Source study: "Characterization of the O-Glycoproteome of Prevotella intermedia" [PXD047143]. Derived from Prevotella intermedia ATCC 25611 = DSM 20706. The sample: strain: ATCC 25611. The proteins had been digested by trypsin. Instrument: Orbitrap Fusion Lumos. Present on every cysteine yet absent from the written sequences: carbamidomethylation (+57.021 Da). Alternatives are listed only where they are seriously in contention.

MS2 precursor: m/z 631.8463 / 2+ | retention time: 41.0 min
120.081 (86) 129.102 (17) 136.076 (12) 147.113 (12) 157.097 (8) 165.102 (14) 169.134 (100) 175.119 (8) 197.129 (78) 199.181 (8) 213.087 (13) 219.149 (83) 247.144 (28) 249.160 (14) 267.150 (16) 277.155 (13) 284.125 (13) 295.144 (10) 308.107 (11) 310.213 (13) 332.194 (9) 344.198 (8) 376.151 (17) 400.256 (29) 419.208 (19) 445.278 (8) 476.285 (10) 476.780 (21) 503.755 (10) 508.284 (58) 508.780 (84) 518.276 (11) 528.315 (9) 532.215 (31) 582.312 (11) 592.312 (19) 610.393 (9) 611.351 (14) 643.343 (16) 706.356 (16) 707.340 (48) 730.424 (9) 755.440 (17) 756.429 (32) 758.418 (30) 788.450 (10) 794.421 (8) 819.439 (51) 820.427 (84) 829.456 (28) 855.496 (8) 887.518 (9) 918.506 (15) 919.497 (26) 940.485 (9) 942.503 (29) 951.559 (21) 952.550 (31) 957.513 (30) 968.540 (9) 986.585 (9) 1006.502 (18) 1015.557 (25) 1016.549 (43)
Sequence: VFPVLN(deam)M(ox)LNAK
Estimated confidence: secure
Competing matches: none
Modified residues: deamidation on N6 and oxidation on M7
Elemental formula: C58H95N13O16S
Share of listed intensity explained: 45%
Backbone bonds with an ion: 9 of 10
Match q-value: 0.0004
Stretches of unproven order: N9-A10
What each peak is: immonium F = 120.08, y_7 = 820.43, y_9++ = 508.78, a_2 = 219.15, y_6 = 707.34, y_9 = 1016.55, y_7-CH4SO = 756.43, y_9-CH4SO = 952.55, b_2 = 247.14, y_8 = 919.50, y_9-CH4SO++ = 476.78, y_5 = 592.31, y_1-H2O = 129.10, y_6-CH4SO = 643.34, int(PVL) = 310.21, y_1 = 147.11, y_10++ = 582.31, y_5-CH4SO = 528.32, y_3 = 332.19, y_8-CH4SO = 855.50, y_4 = 445.28, b_3 = 344.20